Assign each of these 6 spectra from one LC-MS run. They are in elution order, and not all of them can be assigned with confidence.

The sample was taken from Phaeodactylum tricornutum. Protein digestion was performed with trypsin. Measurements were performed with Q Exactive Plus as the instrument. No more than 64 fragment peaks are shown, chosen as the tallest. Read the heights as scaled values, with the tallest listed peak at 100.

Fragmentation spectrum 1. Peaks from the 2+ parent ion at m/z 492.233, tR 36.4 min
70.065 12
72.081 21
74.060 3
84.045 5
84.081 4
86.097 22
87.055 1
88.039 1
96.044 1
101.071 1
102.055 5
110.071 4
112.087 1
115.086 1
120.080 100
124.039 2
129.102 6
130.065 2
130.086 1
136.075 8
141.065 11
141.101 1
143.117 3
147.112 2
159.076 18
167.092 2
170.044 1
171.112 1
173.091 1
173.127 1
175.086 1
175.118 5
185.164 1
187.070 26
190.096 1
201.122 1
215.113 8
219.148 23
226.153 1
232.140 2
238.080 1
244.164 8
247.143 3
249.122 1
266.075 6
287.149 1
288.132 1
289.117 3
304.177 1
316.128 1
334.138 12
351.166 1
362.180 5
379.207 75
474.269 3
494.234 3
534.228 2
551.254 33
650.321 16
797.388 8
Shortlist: none found

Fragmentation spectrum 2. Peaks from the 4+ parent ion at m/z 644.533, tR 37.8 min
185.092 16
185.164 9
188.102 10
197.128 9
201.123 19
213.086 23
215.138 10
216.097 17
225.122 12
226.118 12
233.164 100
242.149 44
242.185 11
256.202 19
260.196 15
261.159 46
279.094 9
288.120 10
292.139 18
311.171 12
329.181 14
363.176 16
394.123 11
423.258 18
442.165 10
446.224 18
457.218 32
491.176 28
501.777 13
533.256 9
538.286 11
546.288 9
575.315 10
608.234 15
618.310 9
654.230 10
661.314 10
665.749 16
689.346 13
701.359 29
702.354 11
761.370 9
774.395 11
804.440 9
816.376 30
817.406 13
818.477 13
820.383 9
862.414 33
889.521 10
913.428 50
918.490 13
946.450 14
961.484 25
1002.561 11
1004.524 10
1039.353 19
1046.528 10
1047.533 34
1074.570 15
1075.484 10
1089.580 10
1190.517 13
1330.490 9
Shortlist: {"FLAPGHPSHEDNEDDPDYDYLK at M+1": "probable"}
Modifications: none
Chemical formula: C114H156N28O41
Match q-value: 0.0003
Peak annotations: [(260.196, "y2"), (423.258, "y3"), (538.286, "y4"), (816.376, "y6"), (913.428, "y7"), (457.218, "y7^2"), (261.159, "b2"), (242.185, "y2-H2O"), (233.164, "a2"), (226.118, "int(APG)"), (292.139, "int(PGH)"), (363.176, "int(APGH)"), (394.123, "int(DYD)"), (491.176, "int(DPDY)")]

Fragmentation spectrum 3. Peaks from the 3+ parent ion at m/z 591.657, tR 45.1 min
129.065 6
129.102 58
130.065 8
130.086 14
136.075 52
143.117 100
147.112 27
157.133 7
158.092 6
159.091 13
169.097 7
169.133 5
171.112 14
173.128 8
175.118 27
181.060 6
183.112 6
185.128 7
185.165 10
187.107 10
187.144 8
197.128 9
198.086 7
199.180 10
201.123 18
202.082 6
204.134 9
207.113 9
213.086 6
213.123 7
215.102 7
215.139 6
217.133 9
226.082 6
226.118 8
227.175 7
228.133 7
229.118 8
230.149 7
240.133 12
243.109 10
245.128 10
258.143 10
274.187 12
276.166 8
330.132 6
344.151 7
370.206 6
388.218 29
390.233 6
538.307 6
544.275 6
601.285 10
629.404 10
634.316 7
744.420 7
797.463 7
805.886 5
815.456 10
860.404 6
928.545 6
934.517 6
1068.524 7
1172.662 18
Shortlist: {"[Carbamidomethyl]-ISNQTPFLADLKPSGK": "probable"}
Modifications: carbamidomethylation on the N-terminus
Chemical formula: C79H129N21O25
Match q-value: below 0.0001
Peak annotations: [(147.112, "y1"), (204.134, "y2"), (388.218, "y4"), (629.404, "y6"), (744.420, "y7"), (815.456, "y8"), (928.545, "y9"), (538.307, "y10^2"), (1172.662, "y11"), (171.112, "b1"), (258.143, "b2"), (601.285, "b5"), (129.102, "y1-H2O"), (130.086, "y1-NH3"), (187.107, "y2-NH3"), (370.206, "y4-H2O"), (797.463, "y8-H2O"), (240.133, "b2-H2O"), (143.117, "a1"), (230.149, "a2"), (157.133, "int(LA-CO)"), (185.128, "int(LA)"), (201.123, "int(DL-CO)"), (202.082, "int(SN)"), (217.133, "int(PF-CO)"), (229.118, "int(DL)"), (243.109, "int(NQ)"), (245.128, "int(PF)"), (544.275, "int(PFLAD)")]

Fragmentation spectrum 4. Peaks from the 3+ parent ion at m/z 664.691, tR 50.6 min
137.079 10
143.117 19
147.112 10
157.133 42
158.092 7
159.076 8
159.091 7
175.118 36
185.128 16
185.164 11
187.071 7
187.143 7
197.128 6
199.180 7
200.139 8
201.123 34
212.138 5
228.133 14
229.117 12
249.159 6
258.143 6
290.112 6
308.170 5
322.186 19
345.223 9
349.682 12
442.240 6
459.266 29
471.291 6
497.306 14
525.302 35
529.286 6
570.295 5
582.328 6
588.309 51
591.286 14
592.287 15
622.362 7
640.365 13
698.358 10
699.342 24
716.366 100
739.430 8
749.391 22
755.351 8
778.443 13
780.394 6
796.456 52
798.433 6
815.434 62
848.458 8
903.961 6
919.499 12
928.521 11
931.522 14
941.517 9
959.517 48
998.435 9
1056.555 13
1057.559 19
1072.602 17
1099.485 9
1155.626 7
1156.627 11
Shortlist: {"ALSDATYIVHAVPVQYSR at M+2": "probable"}
Modifications: none
Chemical formula: C90H140N24O27
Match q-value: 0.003
Peak annotations: [(175.118, "y1"), (749.391, "y6"), (848.458, "y7"), (919.499, "y8"), (1056.555, "y9"), (1155.626, "y10"), (185.128, "b2"), (158.092, "y1-NH3"), (157.133, "a2"), (1057.559, "y9 13C"), (1156.627, "y10 13C")]

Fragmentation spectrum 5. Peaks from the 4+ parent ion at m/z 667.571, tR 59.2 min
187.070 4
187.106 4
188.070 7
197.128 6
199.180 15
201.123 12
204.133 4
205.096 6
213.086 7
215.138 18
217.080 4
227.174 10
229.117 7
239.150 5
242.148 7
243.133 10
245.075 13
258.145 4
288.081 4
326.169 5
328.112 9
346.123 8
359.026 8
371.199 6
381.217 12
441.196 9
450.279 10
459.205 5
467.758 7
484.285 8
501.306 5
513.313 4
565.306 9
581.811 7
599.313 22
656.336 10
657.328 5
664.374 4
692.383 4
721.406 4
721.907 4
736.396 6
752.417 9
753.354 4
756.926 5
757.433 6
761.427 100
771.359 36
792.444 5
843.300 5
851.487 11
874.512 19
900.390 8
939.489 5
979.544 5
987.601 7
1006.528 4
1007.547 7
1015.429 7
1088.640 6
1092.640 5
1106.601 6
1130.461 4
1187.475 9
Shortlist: {"VRDLDGDEDDGFDETLIPVDFKR at M+1": "secure"}
Modifications: none
Chemical formula: C115H176N30O43
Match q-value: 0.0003
Peak annotations: [(450.279, "y3"), (565.306, "y4"), (664.374, "y5"), (761.427, "y6"), (381.217, "y6^2"), (874.512, "y7"), (987.601, "y8"), (1088.640, "y9"), (371.199, "b3"), (484.285, "b4"), (599.313, "b5"), (656.336, "b6"), (771.359, "b7"), (1015.429, "b9"), (1130.461, "b10"), (1187.475, "b11"), (239.150, "b2-NH3"), (753.354, "b7-H2O"), (197.128, "int(PV)"), (199.180, "int(LI-CO)"), (201.123, "int(DL-CO)"), (205.096, "int(GF)"), (215.138, "int(TL)"), (217.080, "int(DE-CO)"), (227.174, "int(LI)"), (229.117, "int(DL)"), (245.075, "int(DE)"), (288.081, "int(DGD)"), (328.112, "int(DET-H2O)"), (346.123, "int(DET)"), (459.205, "int(DETL)")]

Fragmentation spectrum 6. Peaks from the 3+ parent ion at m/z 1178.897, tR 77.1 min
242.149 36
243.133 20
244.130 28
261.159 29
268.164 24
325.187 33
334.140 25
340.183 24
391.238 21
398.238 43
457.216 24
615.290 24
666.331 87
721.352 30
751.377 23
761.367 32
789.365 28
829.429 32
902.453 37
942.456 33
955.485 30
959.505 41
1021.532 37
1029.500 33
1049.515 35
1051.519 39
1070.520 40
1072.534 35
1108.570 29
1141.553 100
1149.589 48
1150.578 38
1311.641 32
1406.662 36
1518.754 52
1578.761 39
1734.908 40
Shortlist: {"FRC[Carbamidomethyl]PEVLFQPNLC[Carbamidomethyl]GLEM[Oxidation]DGIADSTFQTIMK at M+1": "probable"}
Modifications: carbamidomethylation on C3, carbamidomethylation on C13 and oxidation on M17
Chemical formula: C154H241N39O48S4
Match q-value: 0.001
Peak annotations: [(391.238, "y3"), (955.485, "y8"), (1070.520, "y9"), (1141.553, "y10"), (1311.641, "y12"), (789.365, "b6"), (902.453, "b7"), (1049.515, "b8"), (751.377, "b12^2"), (761.367, "a6"), (242.149, "int(GIA)"), (325.187, "int(PNL)")]